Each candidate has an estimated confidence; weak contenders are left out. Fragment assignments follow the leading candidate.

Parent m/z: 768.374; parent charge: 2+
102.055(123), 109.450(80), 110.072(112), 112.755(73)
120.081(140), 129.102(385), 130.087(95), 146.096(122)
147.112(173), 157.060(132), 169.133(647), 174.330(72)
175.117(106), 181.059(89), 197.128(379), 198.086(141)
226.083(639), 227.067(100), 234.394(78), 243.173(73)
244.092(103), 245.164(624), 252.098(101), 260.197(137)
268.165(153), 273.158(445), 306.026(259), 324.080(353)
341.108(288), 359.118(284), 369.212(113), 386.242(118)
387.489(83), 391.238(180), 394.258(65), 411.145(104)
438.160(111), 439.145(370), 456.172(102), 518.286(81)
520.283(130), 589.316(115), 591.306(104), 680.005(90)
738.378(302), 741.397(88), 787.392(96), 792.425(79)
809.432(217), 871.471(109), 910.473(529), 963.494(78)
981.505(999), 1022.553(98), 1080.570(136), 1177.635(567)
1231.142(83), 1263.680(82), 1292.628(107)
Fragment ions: 147.112 = y1 | 260.197 = y2 | 391.238 = y3 | 520.283 = y4 | 591.306 = y5 | 738.378 = y6 | 809.432 = y7 | 910.473 = y8 | 981.505 = y9 | 1080.570 = y10 | 1177.635 = y11 | 589.316 = y11^2 | 244.092 = b2 | 359.118 = b3 | 456.172 = b4 | 129.102 = y1-18 | 130.087 = y1-17 | 243.173 = y2-17 | 963.494 = y9-18 | 226.083 = b2-18 | 227.067 = b2-17 | 341.108 = b3-18 | 438.160 = b4-18 | 439.145 = b4-17 | 102.055 = a1 | 169.133 = internal PV-28 | 197.128 = internal PV | 268.165 = internal PVA | 369.212 = internal PVAT | 120.081 = Imm-F
Likeliest peptide: [Acetyl]-SNDPVATAFAEMLK
Confidence: 85%
Other contenders: none of these, probability 15%
Theoretical neutral mass: 1534.7337 Da
Backbone bonds with an ion: 12 of 13
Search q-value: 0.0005
Protein's organism: Homo sapiens
Measured neutral mass: 1534.733 Da

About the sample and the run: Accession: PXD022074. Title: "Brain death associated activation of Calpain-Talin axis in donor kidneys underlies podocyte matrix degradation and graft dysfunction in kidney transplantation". The sample is from Homo sapiens. Recorded for this sample: run type: fraction series; material: kidney cortex biopsy, pooled; fraction: gel slice 15. The protein sample was treated with trypsin for digestion. Instrument: Q Exactive HF.